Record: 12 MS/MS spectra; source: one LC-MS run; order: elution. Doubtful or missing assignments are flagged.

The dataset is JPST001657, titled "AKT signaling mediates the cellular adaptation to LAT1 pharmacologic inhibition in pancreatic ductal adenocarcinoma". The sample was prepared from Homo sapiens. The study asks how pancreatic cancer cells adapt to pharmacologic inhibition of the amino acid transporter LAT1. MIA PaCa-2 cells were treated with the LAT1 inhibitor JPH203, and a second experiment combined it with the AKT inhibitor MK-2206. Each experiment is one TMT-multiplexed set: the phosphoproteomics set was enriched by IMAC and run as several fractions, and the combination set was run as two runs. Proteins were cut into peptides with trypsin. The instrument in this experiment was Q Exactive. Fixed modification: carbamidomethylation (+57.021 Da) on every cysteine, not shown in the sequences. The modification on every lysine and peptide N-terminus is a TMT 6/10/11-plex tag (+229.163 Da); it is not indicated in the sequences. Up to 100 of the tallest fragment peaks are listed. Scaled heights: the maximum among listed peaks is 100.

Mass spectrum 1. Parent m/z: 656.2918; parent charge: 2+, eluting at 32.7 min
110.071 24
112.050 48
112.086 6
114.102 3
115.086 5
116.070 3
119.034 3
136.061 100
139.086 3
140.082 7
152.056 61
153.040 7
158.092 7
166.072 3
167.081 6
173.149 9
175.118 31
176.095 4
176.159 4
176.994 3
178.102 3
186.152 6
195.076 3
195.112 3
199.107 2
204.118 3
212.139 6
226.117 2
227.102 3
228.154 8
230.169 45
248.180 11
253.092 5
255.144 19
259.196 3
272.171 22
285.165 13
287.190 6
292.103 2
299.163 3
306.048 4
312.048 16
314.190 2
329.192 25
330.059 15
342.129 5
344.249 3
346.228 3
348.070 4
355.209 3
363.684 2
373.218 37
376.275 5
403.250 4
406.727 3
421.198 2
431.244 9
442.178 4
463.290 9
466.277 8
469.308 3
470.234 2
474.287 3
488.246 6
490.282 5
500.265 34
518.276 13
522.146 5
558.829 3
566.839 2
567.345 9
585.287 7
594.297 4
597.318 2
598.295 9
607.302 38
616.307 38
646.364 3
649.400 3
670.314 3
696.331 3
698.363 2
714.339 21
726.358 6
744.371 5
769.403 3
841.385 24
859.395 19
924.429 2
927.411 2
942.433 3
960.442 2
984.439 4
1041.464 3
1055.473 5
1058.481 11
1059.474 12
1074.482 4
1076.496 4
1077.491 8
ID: GSGS(ph)PEDTPR
Confidence: almost certain, 99%
Alternative assignments: none found
Modified residues: phosphorylation on S4; Cleavages seen: 7 of 9
Fragment matches:
112.086 R-NH3 immonium
158.092 y1-NH3+
175.118 y1+
230.169 intact tag
255.144 y2-NH3+
259.196 a1+
272.171 y2+
287.190 b1+
342.129 int PED
346.228 a2+
355.209 y3-H2O+
373.218 y3+
403.250 a3+
431.244 b3+
470.234 y4-H2O+
488.246 y4+
500.265 b4-H3PO4+
597.318 b5-H3PO4+
607.302 precursor-H3PO4++
696.331 y6-H2O+
714.339 y6+
726.358 b6-H3PO4+
841.385 b7-H3PO4+
927.411 y9-H3PO4+
942.433 b8-H3PO4+

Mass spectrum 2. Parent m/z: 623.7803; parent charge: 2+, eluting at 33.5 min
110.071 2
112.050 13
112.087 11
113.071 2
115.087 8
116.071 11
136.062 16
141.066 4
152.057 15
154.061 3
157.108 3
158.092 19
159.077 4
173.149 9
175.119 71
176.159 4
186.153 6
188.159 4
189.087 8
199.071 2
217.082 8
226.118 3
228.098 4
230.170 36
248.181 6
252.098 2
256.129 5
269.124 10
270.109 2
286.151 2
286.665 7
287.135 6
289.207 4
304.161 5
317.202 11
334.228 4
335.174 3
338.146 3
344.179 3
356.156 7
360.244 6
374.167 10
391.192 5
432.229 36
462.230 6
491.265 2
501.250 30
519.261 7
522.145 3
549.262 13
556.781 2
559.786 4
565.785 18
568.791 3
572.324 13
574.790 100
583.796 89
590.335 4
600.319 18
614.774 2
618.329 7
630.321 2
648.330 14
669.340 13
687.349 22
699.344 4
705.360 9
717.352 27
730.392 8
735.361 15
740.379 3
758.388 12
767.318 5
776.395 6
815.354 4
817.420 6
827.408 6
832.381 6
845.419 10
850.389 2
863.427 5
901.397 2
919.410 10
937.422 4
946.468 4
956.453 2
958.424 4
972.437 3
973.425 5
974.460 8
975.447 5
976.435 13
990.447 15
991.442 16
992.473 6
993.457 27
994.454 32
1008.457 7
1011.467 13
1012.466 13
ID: SDS(ph)VSASER
Confidence: highly likely, 95%
Alternative assignments: none found
Modified residues: phosphorylation on S3; Cleavages seen: 8 of 8
Fragment matches:
112.087 R-NH3 immonium
141.066 int SA-H2O
157.108 y1-H2O+
158.092 y1-NH3+
159.077 int SA
175.119 y1+
189.087 int SE-CO
199.071 int SE-H2O
217.082 int SE
230.170 intact tag
286.151 y2-H2O+
287.135 y2-NH3+
289.207 a1+
304.161 y2+
317.202 b1+
374.167 y3-NH3+
391.192 y3+
432.229 b2+
462.230 y4+
501.250 b3-H3PO4+
549.262 y5+
574.790 precursor-H3PO4++
600.319 b4-H3PO4+
614.774 precursor-H2O++
630.321 y6-H2O+
648.330 y6+
687.349 b5-H3PO4+
717.352 y7-H3PO4+
758.388 b6-H3PO4+
767.318 b5-H2O+
832.381 y8-H3PO4+
845.419 b7-H3PO4+
974.460 b8-H3PO4+

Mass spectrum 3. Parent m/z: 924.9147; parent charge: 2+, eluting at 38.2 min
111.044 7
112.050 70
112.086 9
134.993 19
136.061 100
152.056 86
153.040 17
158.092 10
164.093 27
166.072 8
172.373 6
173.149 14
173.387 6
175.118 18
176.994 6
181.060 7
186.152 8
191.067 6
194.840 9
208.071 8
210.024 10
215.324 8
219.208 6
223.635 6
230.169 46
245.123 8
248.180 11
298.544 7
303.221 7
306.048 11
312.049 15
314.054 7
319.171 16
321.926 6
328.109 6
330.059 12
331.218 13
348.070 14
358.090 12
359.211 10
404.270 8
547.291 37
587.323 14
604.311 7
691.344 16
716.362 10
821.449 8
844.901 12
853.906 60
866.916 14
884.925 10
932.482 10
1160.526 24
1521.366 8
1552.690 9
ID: TTDGSLQNT(ph)SSEGSR
Confidence: about even, 40%
Alternative assignments: TTDGSLQNTS(ph)SEGSR [less likely, 30%]; TTDGSLQNTSS(ph)EGSR [less likely, 25%]
Same sequence; the site is what is uncertain.
Fragment matches (first sequence):
112.086 R-NH3 immonium
158.092 y1-NH3+
175.118 y1+
230.169 intact tag
245.123 y2-NH3+
303.221 a1+
319.171 y3+
331.218 b1+
404.270 a2+
547.291 b3+
604.311 b4+
691.344 b5+
932.482 b7+

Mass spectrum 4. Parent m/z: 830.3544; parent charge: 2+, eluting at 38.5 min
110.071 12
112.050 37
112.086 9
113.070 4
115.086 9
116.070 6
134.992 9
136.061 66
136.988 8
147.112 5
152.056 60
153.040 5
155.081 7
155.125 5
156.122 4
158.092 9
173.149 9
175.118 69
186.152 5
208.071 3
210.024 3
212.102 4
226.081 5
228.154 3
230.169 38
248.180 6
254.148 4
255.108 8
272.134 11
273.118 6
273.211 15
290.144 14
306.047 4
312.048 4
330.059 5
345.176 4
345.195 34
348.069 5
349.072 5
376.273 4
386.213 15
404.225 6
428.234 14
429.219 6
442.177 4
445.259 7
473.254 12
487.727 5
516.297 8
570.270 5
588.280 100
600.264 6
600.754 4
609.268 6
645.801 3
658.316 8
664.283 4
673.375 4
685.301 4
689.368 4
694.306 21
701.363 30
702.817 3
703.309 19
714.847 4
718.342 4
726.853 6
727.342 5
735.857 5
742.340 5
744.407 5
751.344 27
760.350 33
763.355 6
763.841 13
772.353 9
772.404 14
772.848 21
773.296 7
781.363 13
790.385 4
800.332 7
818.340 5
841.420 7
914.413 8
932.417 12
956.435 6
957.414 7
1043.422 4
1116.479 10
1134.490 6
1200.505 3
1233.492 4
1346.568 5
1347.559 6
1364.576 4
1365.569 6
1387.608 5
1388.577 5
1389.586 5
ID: DQDLAS(ph)CDRDR
Confidence: almost certain, 99%
Alternative assignments: none found
Modified residues: phosphorylation on S6; Cleavages seen: 7 of 10
Fragment matches:
112.086 R-NH3 immonium
158.092 y1-NH3+
175.118 y1+
230.169 intact tag
272.134 y2-H2O+
273.118 y2-NH3+
290.144 y2+
345.195 b1+
428.234 y3-H2O+
429.219 y3-NH3+
445.259 a2+
473.254 b2+
487.727 y8-H3PO4++
570.270 b3-H2O+
588.280 b3+
609.268 y10-H3PO4++
694.306 b10-H3PO4++
701.363 b4+
744.407 a5+
772.404 b5+
781.363 precursor-H3PO4++
841.420 b6-H3PO4+
1116.479 b8-H3PO4+
1387.608 b10-H3PO4+

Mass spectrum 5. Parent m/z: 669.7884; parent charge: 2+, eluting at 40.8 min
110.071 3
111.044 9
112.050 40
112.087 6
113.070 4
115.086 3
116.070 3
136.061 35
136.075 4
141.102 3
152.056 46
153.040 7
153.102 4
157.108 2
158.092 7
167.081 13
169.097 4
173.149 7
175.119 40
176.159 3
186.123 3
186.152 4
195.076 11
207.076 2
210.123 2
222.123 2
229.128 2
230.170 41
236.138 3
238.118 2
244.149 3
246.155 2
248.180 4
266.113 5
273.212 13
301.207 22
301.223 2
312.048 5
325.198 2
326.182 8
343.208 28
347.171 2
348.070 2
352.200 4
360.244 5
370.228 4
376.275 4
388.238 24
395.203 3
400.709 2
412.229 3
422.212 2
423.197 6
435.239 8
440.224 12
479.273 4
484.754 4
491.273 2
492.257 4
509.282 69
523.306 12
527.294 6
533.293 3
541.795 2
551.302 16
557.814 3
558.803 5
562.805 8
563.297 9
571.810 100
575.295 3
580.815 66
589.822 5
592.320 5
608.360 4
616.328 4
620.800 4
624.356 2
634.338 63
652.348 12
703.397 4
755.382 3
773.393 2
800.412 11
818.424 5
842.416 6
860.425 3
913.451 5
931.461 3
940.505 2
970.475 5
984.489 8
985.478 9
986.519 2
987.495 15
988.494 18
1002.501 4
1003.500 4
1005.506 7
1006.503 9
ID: ASYT(ph)PS(ph)PAR
Confidence: almost certain, 99%
Alternative assignments: none found
Modified residues: phosphorylation on T4 and phosphorylation on S6; Cleavages seen: 6 of 8
Fragment matches:
112.087 R-NH3 immonium
136.075 Y immonium
157.108 y1-H2O+
158.092 y1-NH3+
175.119 y1+
229.128 y2-NH3+
230.170 intact tag
246.155 y2+
273.212 a1+
301.207 b1+
325.198 y3-H2O+
326.182 y3-NH3+
343.208 y3+
360.244 a2+
370.228 b2-H2O+
388.238 b2+
412.229 y4-H3PO4+
509.282 y5-H3PO4+
523.306 a3+
533.293 b3-H2O+
551.302 b3+
620.800 precursor-H3PO4++
634.338 b4-H3PO4+

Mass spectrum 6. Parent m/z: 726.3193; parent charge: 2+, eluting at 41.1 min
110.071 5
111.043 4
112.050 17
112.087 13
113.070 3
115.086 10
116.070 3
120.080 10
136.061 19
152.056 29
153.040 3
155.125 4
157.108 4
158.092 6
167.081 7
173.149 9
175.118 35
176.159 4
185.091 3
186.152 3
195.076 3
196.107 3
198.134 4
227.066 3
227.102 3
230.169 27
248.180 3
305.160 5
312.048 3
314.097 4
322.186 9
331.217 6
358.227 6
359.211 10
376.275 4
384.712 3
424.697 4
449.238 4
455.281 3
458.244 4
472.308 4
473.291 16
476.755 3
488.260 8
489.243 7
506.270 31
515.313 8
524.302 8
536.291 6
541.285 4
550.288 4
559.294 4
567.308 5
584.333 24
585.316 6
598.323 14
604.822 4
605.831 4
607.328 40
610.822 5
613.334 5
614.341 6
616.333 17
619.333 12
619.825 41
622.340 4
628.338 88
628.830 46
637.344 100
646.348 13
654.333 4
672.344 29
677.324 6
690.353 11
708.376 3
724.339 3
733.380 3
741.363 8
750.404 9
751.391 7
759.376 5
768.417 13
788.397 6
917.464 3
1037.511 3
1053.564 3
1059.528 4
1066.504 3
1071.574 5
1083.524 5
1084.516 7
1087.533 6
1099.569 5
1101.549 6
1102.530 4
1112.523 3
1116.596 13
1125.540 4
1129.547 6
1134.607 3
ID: ERS(ph)PS(ph)PSFR
Confidence: highly likely, 95%
Alternative assignments: none found
Modified residues: phosphorylation on S3 and phosphorylation on S5; Cleavages seen: 5 of 8
Fragment matches:
112.087 R-NH3 immonium
120.080 F immonium
157.108 y1-H2O+
158.092 y1-NH3+
175.118 y1+
230.169 intact tag
305.160 y2-NH3+
322.186 y2+
331.217 a1+
359.211 b1+
424.697 b5-H3PO4++
488.260 y4-H2O+
489.243 y4-NH3+
506.270 y4+
515.313 b2+
584.333 b3-H3PO4+
672.344 y6-H3PO4+
677.324 precursor-H3PO4++

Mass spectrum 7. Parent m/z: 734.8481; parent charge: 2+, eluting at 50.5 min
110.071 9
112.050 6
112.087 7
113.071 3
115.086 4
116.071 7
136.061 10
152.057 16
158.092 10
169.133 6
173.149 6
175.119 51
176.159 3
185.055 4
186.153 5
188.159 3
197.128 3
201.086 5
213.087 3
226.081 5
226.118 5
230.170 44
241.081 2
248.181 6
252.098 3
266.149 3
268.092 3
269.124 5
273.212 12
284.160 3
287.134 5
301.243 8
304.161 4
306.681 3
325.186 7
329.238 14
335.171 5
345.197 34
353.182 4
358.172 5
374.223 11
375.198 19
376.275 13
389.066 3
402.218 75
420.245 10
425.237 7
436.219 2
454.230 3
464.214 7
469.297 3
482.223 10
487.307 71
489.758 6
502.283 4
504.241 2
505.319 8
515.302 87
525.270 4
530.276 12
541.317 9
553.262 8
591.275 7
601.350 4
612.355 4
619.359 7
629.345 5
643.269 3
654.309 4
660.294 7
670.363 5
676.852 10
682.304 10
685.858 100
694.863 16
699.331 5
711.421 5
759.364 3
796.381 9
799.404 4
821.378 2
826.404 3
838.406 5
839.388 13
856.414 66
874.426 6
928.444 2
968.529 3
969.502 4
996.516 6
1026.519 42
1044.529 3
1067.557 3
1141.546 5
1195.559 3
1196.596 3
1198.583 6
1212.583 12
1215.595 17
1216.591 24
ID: DGIPVS(ph)SEAER
Confidence: almost certain, 98%
Alternative assignments: none found
Modified residues: phosphorylation on S6; Cleavages seen: 10 of 10
Fragment matches:
112.087 R-NH3 immonium
158.092 y1-NH3+
169.133 int PV-CO
175.119 y1+
197.128 int PV
201.086 int EA
230.170 intact tag
287.134 y2-NH3+
304.161 y2+
345.197 b1+
358.172 y3-NH3+
374.223 a2+
375.198 y3+
402.218 b2+
487.307 a3+
504.241 y4+
515.302 b3+
591.275 y5+
612.355 b4+
660.294 y6-H3PO4+
685.858 precursor-H3PO4++
711.421 b5+
759.364 y7-H3PO4+
856.414 y8-H3PO4+
969.502 y9-H3PO4+
996.516 b8-H3PO4+
1026.519 y10-H3PO4+
1067.557 b9-H3PO4+
1196.596 b10-H3PO4+

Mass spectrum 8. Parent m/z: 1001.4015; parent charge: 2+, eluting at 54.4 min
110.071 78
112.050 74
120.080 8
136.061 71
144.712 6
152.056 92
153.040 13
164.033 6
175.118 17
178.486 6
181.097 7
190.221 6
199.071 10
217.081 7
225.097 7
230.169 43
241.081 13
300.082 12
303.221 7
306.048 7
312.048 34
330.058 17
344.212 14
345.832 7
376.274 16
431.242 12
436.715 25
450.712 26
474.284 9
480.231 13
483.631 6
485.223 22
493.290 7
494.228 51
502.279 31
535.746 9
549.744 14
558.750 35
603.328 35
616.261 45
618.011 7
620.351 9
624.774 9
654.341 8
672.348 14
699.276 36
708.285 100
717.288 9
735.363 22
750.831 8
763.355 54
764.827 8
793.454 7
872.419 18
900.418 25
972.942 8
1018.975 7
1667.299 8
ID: NSATCHSEDS(ph)DLEID
Confidence: highly likely, 90%
Alternative assignments: NSATCHS(ph)EDSDLEID [less likely, 10%]
Same sequence; the site is what is uncertain.
Modified residues: phosphorylation on S10; Cleavages seen: 9 of 14
Fragment matches (first sequence):
110.071 H immonium
199.071 int SE-H2O
217.081 int SE
225.097 int HS
230.169 intact tag
344.212 b1+
431.242 b2+
474.284 a3+
485.223 b7-H2O++
494.228 b7++
502.279 b3+
549.744 b8-H2O++
558.750 b8++
603.328 b4+
616.261 b9++
708.285 b11-H3PO4++
735.363 a5+
763.355 b5+
764.827 b12-H3PO4++
872.419 a6+
900.418 b6+

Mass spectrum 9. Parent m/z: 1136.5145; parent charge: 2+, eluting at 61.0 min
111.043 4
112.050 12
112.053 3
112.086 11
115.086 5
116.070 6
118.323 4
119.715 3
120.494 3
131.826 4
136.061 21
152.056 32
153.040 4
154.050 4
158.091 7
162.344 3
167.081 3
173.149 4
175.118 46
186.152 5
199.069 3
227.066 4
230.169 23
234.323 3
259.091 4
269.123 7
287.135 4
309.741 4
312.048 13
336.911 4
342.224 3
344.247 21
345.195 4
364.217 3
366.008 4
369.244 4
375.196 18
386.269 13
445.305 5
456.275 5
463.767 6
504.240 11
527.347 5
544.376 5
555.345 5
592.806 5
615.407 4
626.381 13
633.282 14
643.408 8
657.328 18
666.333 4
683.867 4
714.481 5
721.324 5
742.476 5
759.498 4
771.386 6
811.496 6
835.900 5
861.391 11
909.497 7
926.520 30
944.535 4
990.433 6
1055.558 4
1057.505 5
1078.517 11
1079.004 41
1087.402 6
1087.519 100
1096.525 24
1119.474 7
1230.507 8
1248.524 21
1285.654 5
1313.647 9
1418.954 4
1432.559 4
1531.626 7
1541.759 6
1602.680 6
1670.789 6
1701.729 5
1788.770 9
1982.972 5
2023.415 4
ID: RSVAVS(ph)DEEEVEEEAER
Confidence: almost certain, 99%
Alternative assignments: none found
Modified residues: phosphorylation on S6; Cleavages seen: 11 of 16
Fragment matches:
112.086 R-NH3 immonium
158.091 y1-NH3+
175.118 y1+
230.169 intact tag
259.091 int EE
287.135 y2-NH3+
375.196 y3+
386.269 b1+
445.305 a2+
456.275 b2-NH3+
504.240 y4+
544.376 a3+
555.345 b3-NH3+
592.806 b9-H3PO4++
626.381 b4-NH3+
633.282 y5+
643.408 b4+
657.328 b10-H3PO4++
714.481 a5+
742.476 b5+
771.386 b12-H3PO4++
811.496 b6-H3PO4+
835.900 b13-H3PO4++
861.391 y7+
926.520 b7-H3PO4+
990.433 y8+
1055.558 b8-H3PO4+
1087.519 precursor-H3PO4++
1119.474 y9+
1230.507 y10-H2O+
1248.524 y10+
1313.647 b10-H3PO4+
1432.559 y12-H3PO4+
1531.626 y13-H3PO4+
1541.759 b12-H3PO4+
1602.680 y14-H3PO4+
1670.789 b13-H3PO4+
1701.729 y15-H3PO4+
1788.770 y16-H3PO4+

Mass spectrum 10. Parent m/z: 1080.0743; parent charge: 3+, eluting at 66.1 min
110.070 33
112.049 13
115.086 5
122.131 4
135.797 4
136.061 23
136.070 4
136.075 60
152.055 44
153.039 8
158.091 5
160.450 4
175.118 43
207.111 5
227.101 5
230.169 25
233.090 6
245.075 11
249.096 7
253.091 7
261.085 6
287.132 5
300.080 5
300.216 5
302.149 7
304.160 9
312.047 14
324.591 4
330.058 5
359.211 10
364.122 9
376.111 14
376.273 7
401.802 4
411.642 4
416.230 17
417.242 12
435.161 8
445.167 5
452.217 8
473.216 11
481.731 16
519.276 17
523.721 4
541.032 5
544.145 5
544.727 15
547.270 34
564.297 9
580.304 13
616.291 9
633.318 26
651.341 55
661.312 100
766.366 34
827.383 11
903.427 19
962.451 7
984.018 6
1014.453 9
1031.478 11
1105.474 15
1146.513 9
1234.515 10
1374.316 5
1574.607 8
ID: EGMNPS(ph)YDEYADS(ph)DEDQHDAYLER
Confidence: more likely than not, 65%
Alternative assignments: EGMNPS(ph)YDEY(ph)ADSDEDQHDAYLER [less likely, 30%]
Same sequence; the site is what is uncertain.
Fragment matches (first sequence):
110.070 H immonium
136.075 Y immonium
158.091 y1-NH3+
175.118 y1+
230.169 intact tag
245.075 int DE
253.091 int HD
287.132 y2-NH3+
304.160 y2+
359.211 b1+
416.230 b2+
417.242 y3+
452.217 y7++
519.276 a3+
547.270 b3+
580.304 y4+
633.318 a4+
651.341 y5+
661.312 b4+
766.366 y6+
827.383 b6-H3PO4+
903.427 y7+
1014.453 y8-NH3+
1031.478 y8+
1105.474 b8-H3PO4+
1146.513 y9+
1234.515 b9-H3PO4+

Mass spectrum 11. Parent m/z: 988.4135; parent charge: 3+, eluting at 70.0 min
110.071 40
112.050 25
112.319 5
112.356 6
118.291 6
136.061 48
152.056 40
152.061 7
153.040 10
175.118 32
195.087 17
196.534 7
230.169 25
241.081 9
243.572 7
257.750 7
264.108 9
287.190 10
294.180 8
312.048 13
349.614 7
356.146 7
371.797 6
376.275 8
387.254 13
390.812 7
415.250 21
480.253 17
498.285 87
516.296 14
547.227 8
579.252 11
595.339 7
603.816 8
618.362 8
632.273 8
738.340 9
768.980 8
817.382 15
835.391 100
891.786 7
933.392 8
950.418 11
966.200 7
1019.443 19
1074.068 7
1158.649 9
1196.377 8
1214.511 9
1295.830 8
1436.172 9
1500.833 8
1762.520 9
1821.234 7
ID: GQTPLT(ph)EGSEDLDGHS(ph)DPEESFAR
Confidence: about even, 50%
Alternative assignments: GQT(ph)PLTEGSEDLDGHS(ph)DPEESFAR [less likely, 20%]; GQTPLT(ph)EGS(ph)EDLDGHSDPEESFAR [less likely, 5%]; GQTPLTEGS(ph)EDLDGHS(ph)DPEESFAR [less likely, 5%]
Same sequence; the site is what is uncertain.
Fragment matches (first sequence):
110.071 H immonium
175.118 y1+
195.087 int GH
230.169 intact tag
287.190 b1+
356.146 int PEE
387.254 a2+
415.250 b2+
480.253 y4+
498.285 b3-H2O+
516.296 b3+
595.339 b4-H2O+
738.340 y6+
817.382 y7-H2O+
835.391 y7+
933.392 y8-NH3+
950.418 y8+
1019.443 y9-H3PO4+

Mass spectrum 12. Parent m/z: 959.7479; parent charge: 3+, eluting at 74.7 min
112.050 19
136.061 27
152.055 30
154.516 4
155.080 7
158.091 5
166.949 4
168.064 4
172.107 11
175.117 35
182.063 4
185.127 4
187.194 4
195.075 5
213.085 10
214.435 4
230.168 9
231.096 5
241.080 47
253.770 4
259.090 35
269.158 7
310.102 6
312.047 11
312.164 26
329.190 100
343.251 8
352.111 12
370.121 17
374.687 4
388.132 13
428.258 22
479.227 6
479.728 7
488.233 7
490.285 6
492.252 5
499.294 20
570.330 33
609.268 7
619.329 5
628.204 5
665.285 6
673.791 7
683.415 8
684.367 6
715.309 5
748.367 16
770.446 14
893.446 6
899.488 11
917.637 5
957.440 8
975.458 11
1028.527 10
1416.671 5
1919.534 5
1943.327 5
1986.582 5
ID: IM(ox)EET(ph)SGMEEEEEEESIAAVPGR
Confidence: about even, 60%
Alternative assignments: IM(ox)EETS(ph)GMEEEEEEESIAAVPGR [less likely, 35%]
Same sequence; the site is what is uncertain.
Fragment matches (first sequence):
155.080 int PG
158.091 y1-NH3+
175.117 y1+
185.127 int IA
230.168 intact tag
231.096 int EE-CO
241.080 int EE-H2O
259.090 int EE
312.164 y3-NH3+
329.190 y3+
343.251 b1+
370.121 int EEE-H2O
388.132 int EEE
428.258 y4+
490.285 b2+
499.294 y5+
570.330 y6+
619.329 b3+
683.415 y7+
684.367 b4-CH4SO+
748.367 b4+
770.446 y8+
899.488 y9+
975.458 b7-H3PO4+
1028.527 y10+